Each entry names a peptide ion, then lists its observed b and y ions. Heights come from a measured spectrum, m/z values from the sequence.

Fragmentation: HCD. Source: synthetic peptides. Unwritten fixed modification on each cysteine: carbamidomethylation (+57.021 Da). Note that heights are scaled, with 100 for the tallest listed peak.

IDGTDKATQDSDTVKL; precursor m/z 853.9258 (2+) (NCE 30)
229.118,18 b2;
260.197,100 y2;
286.140,8 b3;
359.265,9 y3;
460.313,17 y4;
502.214,17 b5;
523.243,6 b10++;
603.322,8 y11++;
624.273,8 b12++;
630.309,15 b6;
660.836,9 y12++;
662.372,24 y6;
674.797,33 b13++;
701.346,30 b7;
739.870,59 y14++;
777.399,10 y7;
788.378,25 b15++;
797.384,52 y15++;
802.394,13 b8;
930.453,11 b9;
1006.505,29 y9;
1045.480,21 b10;
1077.542,33 y10;
1205.637,13 y11;
1247.539,19 b12;
1320.664,11 y12;
1348.586,23 b13;
1447.655,25 b14

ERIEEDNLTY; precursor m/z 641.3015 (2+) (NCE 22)
182.081,57 y1;
283.129,100 y2;
286.151,2 b2;
396.213,3 y3;
399.235,1 b3;
443.699,18 b7++;
500.241,41 b8++;
510.256,2 y4;
550.765,99 b9++;
657.320,4 b5;
772.347,5 b6;
886.390,32 b7;
999.474,69 b8;
1100.522,27 b9

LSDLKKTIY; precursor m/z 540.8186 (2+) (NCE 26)
182.081,41 y1;
201.123,29 b2;
295.165,8 y2;
316.150,29 b3;
383.247,11 y6++;
393.740,5 b7++;
429.234,7 b4;
440.761,41 y7++;
450.282,81 b8++;
484.277,100 y8++;
524.308,15 y4;
557.329,3 b5;
652.403,29 y5;
685.424,11 b6;
765.487,20 y6;
786.472,45 b7;
880.514,33 y7;
899.556,29 b8;
967.546,21 y8

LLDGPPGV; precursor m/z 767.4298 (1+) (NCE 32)
227.175,3 b2;
272.160,21 y3;
342.202,1 b3;
369.213,100 y4;
399.224,4 b4;
426.235,17 y5;
496.277,5 b5;
541.262,4 y6;
593.329,2 b6;
650.351,2 b7;
654.346,2 y7

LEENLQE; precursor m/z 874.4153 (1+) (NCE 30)
243.134,75 b2;
276.119,44 y2;
372.177,50 b3;
389.203,16 y3;
486.219,100 b4;
503.246,6 y4;
599.304,87 b5;
632.289,5 y5;
727.362,7 b6

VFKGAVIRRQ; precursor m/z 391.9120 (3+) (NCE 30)
147.076,4 y1;
247.144,3 b2;
303.178,1 y2;
336.219,9 y5++;
371.738,1 y6++;
400.248,50 y7++;
464.296,100 y8++;
537.830,81 y9++;
671.431,1 y5;
799.490,2 y7

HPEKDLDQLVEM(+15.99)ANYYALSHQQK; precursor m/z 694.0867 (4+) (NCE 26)
235.119,18 b2;
403.230,9 y3;
406.225,9 y7++;
418.201,36 b7++;
482.230,18 b8++;
487.756,18 y8++;
538.772,45 b9++;
540.289,18 y4;
546.259,9 b14+++;
569.288,9 y9++;
588.306,36 b10++;
600.614,27 b15+++;
626.309,18 y10++;
627.321,55 y5;
652.828,18 b11++;
661.828,18 y11++;
726.345,18 b12++;
735.346,27 y12++;
740.405,45 y6;
761.864,18 b13++;
799.867,100 y13++;
811.442,82 y7;
818.885,45 b14++;
835.394,18 b7;
849.401,100 y14++;
879.427,45 y22+++;
900.417,36 b15++;
905.943,27 y15++;
963.453,9 b8;
969.973,9 y16++;
974.505,45 y8;
1137.569,9 y9

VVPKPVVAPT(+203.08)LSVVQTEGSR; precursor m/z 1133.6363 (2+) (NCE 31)
199.144,9 b2;
296.197,25 b3;
319.172,8 y3;
424.292,8 b4;
521.345,45 b5;
549.263,3 y5;
620.413,9 b6;
677.321,3 y6;
719.481,8 b7;
776.390,7 y7;
790.519,15 b8;
921.994,4 y16++;
962.490,10 y9;
986.042,2 y17++;
1034.568,100 y18++;
1075.574,2 y10;
1084.102,4 y19++;
1476.754,61 y12;
1547.791,44 y13;
1646.859,14 y14;
1842.981,44 y16

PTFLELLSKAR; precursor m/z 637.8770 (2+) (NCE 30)
175.119,12 y1;
199.108,46 b2;
246.156,9 y2;
346.176,42 b3;
374.251,13 y3;
408.751,2 y7++;
459.260,18 b4;
461.283,47 y4;
465.293,10 y8++;
538.827,55 y9++;
574.367,55 y5;
588.303,26 b5;
589.351,43 y10++;
687.451,70 y6;
701.387,19 b6;
814.471,6 b7;
816.494,100 y7;
901.503,7 b8;
929.578,59 y8;
1076.646,74 y9;
1100.635,2 b10;
1177.694,32 y10

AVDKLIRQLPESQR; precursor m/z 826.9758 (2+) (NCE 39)
171.113,12 b2;
175.119,81 y1;
286.140,12 b3;
303.178,5 y2;
390.210,38 y3;
414.235,8 b4;
507.278,4 y8++;
527.319,22 b5;
616.305,37 y5;
620.362,4 y10++;
640.403,8 b6;
675.891,16 b12++;
684.410,100 y11++;
729.389,17 y6;
741.923,4 y12++;
796.504,9 b7;
857.448,22 y7;
924.562,8 b8;
1037.647,15 b9;
1263.742,11 b11;
1350.774,4 b12;
1367.812,4 y11;
1478.833,4 b13